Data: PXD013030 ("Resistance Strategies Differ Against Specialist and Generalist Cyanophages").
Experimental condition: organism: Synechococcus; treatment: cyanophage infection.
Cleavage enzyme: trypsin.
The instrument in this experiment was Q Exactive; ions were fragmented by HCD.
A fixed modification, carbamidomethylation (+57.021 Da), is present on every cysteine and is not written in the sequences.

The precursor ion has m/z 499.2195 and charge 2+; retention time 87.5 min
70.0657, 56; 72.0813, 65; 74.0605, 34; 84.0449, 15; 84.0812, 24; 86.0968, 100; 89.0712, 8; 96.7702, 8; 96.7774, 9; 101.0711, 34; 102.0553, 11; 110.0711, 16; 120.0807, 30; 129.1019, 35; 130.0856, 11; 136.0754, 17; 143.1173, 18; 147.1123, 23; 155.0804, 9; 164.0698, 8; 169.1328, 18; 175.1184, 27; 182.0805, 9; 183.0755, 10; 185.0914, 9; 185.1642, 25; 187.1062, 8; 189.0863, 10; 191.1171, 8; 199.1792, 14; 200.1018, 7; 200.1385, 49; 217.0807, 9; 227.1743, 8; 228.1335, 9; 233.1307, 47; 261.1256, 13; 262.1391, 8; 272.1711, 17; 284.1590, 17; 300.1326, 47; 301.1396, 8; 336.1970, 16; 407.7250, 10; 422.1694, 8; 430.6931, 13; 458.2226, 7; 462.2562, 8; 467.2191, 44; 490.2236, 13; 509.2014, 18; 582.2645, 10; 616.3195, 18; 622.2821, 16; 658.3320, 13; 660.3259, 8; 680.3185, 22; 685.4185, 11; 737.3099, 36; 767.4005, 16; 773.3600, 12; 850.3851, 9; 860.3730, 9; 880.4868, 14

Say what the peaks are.
84.0812 immonium K-NH3
86.0968 immonium L/I
129.1019 y1-H2O
130.0856 y1-NH3
147.1123 y1
233.1307 a2
261.1256 b2
262.1391 y2
422.1694 y3
467.2191 parent-CH4SO^2
509.2014 y4
622.2821 y5
737.3099 y6

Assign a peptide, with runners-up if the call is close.
#1 M[Oxidation]LDLSCDK, confident

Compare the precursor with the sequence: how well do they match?
The theoretical m/z is 499.2201, which gives an error of -1.2 ppm.

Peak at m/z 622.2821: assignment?
Peak at m/z 622.2821, assigned y5: the last 5 residues (LSCDK), charge 1+.